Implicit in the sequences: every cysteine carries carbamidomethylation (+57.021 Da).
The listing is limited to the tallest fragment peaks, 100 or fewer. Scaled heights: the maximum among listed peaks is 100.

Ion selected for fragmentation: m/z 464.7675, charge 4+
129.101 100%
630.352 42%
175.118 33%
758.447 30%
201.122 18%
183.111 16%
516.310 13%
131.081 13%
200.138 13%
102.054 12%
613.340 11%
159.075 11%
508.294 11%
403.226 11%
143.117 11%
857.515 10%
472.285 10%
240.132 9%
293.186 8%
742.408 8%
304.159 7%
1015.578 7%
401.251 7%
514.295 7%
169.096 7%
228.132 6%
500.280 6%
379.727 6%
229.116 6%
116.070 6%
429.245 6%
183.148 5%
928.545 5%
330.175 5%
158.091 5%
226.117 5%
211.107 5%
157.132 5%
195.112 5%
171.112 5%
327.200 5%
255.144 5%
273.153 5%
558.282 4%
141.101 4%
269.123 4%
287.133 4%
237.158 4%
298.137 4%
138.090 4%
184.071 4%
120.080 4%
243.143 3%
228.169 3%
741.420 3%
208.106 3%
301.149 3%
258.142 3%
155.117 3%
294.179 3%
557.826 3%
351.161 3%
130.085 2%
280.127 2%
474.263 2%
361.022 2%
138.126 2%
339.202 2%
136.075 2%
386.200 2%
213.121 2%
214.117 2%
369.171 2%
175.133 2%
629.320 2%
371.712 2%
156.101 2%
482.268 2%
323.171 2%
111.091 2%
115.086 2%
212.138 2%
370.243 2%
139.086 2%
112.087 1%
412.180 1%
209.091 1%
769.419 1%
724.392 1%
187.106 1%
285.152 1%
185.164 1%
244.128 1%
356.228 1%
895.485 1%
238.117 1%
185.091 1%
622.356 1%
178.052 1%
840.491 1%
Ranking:
  IAKGSGVEVSAVKNLVER 99%
Modified residues: none; Elemental formula: C80H142N24O26; Monoisotopic mass: 1855.0527 Da; Explained intensity: 44%; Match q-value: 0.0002; From protein: Signal recognition particle protein (ffh, O69874); Taxon: Streptomyces coelicolor; Residues the ladder does not order: I1-G4, S5-G6, V7-E8
Fragment matches: 102.054 imm(E); 112.087 imm(R-NH3); 157.132 a2; 158.091 y1-NH3; 175.118 y1; 226.117 internal-SGV-H2O; 240.132 internal-VSA-H2O; 244.128 internal-SGV; 255.144 internal-KGS-H2O; 258.142 internal-VSA; 273.153 internal-KGS; 287.133 y2-NH3; 301.149 internal-GSGV; 304.159 y2; 327.200 internal-NLV; 330.175 internal-KGSG; 339.202 y9³⁺; 356.228 internal-KNL; 370.243 b4; 379.727 y6²⁺; 386.200 y3-NH3; 403.226 y3; 508.294 y9²⁺; 514.295 b6; 516.310 y4; 557.826 y10²⁺; 613.340 y11-H2O²⁺; 630.352 y5; 724.392 b8-H2O; 741.420 y6-NH3; 742.408 b8; 758.447 y6; 840.491 y7-NH3; 857.515 y7; 928.545 y8; 1015.578 y9

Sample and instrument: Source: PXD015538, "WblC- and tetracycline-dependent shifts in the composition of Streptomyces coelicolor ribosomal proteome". The sample was taken from Streptomyces coelicolor A3(2). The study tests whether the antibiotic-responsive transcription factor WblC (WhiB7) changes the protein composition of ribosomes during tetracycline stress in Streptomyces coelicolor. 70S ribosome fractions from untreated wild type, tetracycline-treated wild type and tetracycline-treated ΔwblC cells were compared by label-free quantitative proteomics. Recorded for this sample: strain: A3(2); material: 70S ribosome fraction; genotype: wild type; treatment: untreated. The protein sample was treated with trypsin for digestion. Instrument: Q Exactive, HCD.